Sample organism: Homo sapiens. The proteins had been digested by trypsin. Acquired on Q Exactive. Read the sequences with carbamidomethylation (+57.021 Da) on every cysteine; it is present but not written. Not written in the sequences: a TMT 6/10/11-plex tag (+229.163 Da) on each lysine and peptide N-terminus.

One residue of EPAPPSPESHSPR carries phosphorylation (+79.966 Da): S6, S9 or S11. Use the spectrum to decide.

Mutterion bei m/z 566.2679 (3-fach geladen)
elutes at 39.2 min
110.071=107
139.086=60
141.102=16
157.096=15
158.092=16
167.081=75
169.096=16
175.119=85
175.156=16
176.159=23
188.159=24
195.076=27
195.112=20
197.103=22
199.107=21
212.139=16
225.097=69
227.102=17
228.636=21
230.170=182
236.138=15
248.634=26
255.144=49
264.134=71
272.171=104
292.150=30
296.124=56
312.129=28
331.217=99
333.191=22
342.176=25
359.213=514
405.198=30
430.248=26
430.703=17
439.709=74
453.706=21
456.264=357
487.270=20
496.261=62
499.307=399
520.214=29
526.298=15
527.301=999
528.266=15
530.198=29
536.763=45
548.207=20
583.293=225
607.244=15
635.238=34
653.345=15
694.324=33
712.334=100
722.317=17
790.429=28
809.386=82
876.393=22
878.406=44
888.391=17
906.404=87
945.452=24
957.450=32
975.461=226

Localization to S6 is in line with y5 at 583.293, y6 at 712.334 and y7 at 809.386; localization to S9 is not. Checked against y5 at 583.293, y6 at 712.334 and y7 at 809.386: S6 fits, no fit for S11. The peptide is EPAPPS(+79.97)PESHSPR; the site is S6.

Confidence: firm, 99%
Peak annotations: 527.301 [b3]; 359.213 [b1]; 499.307 [a3]; 456.264 [b2]; 975.461 [y9-H3PO4]; 583.293 [y5]; 230.170 [whole tag]; 110.071 [immonium H]; 272.171 [y2]; 712.334 [y6]; 331.217 [a1]; 175.119 [y1]; 809.386 [y7]; 439.709 [y8-H3PO4(2+)]; 225.097 [int SH]; 496.261 [y4]; 255.144 [y2-NH3]; 536.763 [y10-H3PO4(2+)]; 878.406 [y8-H3PO4]; 694.324 [y6-H2O]; 405.198 [y7(2+)]; 292.150 [y5(2+)]; 530.198 [int PAPPS(+79.97)]; 312.129 [int SHS]; 790.429 [b6-H3PO4]; 248.634 [y4(2+)]; 342.176 [y3-NH3]; 197.103 [int SH-CO]; 199.107 [int PE-CO]; 195.112 [int PP]; 227.102 [int PE]; 141.102 [int PA-CO]; 158.092 [y1-NH3]; 169.096 [int PA]